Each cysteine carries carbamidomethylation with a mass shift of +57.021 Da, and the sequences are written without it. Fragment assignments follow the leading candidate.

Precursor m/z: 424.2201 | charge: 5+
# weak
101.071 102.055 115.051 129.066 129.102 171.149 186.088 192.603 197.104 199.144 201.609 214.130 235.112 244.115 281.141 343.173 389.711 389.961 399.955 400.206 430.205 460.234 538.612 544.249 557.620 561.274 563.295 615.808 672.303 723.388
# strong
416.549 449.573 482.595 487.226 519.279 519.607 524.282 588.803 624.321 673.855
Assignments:
mz,ion
101.07,imm(Q)
102.06,imm(E)
115.05,int. GG
171.15,int. VV-CO
186.09,int. GQ
197.10,b2-NH3
199.14,int. VV
214.13,b2
235.11,b5-H2O 2+
244.12,b5 2+
343.17,b3
416.55,y11 3+
430.21,b4
449.57,y12 3+
460.23,y8 2+
482.60,y13 3+
487.23,b5
524.28,y9 2+
544.25,b6
563.30,y16 3+
588.80,y10 2+
615.81,y11-NH3 2+
624.32,y11 2+
672.30,b7
673.86,y12 2+
723.39,y13 2+
Top candidate: GRESGGQVVAEKGRETETAR - confident
Modified residues: none | Chemical formula: C84H145N31O33 | Precursor error: +0.9 ppm | Bonds covered: 11 of 19 | Residues whose order the peaks leave open: G1-R2, G13-R20

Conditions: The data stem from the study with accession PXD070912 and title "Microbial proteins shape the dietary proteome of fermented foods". Digestion was done with trypsin. Instrument and fragmentation method: Orbitrap Exploris 480, HCD.